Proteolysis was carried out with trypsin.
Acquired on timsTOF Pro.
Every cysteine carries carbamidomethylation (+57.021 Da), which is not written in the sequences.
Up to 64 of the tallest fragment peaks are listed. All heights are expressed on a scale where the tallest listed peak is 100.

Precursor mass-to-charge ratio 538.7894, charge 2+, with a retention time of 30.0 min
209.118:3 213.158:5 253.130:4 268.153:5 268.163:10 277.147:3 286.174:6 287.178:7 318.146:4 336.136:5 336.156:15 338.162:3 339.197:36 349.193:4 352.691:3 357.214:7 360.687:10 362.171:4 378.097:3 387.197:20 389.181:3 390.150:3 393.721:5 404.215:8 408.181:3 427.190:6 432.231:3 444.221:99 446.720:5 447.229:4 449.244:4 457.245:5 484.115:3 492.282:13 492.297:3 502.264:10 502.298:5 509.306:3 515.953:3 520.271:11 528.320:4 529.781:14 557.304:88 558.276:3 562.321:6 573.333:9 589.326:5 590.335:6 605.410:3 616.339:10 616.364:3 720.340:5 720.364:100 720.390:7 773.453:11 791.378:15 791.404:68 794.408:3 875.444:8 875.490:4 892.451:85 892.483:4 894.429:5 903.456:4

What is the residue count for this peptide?
Length: 10 residues.

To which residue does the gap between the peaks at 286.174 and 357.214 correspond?
Gap 71.040: alanine (A), residue mass 71.037.

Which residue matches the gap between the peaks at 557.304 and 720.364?
Gap: 163.060 | Match: tyrosine (Y) | Residue mass: 163.063

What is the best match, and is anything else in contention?
* ALTAYLGPDR - 99%

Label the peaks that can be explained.
387.197 is y3+, 444.221 is y4+, 557.304 is y5+, 720.364 is y6+, 360.687 is y6++, 791.404 is y7+, 892.451 is y8+, 286.174 is b3+, 357.214 is b4+, 520.271 is b5+, 427.190 is y4-NH3+, 268.163 is b3-H2O+, 339.197 is b4-H2O+, 502.264 is b5-H2O+, 492.282 is a5+, 529.781 is precursor-H2O++, 318.146 is int(TAY-H2O), 336.156 is int(TAY)

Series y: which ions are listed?
y3, y4, y5, y6, y7 and y8.